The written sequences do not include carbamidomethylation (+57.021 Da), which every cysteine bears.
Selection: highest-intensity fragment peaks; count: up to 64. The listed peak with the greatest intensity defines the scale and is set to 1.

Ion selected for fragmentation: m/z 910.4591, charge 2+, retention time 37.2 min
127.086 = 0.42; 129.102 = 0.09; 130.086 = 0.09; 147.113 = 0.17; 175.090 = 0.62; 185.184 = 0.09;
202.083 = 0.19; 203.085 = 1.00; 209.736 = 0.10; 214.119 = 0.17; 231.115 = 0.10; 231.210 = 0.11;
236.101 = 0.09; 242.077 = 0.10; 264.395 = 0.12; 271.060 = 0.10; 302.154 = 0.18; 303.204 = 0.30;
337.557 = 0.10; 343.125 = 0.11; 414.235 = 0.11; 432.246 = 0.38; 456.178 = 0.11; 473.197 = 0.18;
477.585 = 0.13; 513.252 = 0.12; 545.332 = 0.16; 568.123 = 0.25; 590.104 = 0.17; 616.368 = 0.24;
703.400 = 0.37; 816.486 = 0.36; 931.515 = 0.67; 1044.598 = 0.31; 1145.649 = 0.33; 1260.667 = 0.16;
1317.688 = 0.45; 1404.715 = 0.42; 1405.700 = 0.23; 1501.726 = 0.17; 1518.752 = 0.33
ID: AMVNSGDTIDLSAIEGVK, 99%
Modifications: none
Monoisotopic mass: 1818.9033 Da
Bonds covered: 15 of 17
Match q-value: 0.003
Neutral mass: 1818.904 Da
Cleavage: one end was not made by the enzyme
Peaks accounted for: 203.085 (b2), 931.515 (y9), 175.090 (a2), 1317.688 (y13), 1404.715 (y14), 432.246 (y4), 703.400 (y7), 816.486 (y8), 1518.752 (y15), 1145.649 (y11), 1044.598 (y10), 303.204 (y3), 616.368 (y6), 202.083 (internal NS), 302.154 (b3), 147.113 (y1), 1501.726 (y15-NH3), 214.119 (internal VN), 1260.667 (y12), 545.332 (y5), 414.235 (y4-H2O), 231.115 (internal MV), 130.086 (y1-NH3), 129.102 (y1-H2O)

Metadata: Digestion protease: trypsin. Instrument = Q Exactive HF; fragmentation = HCD.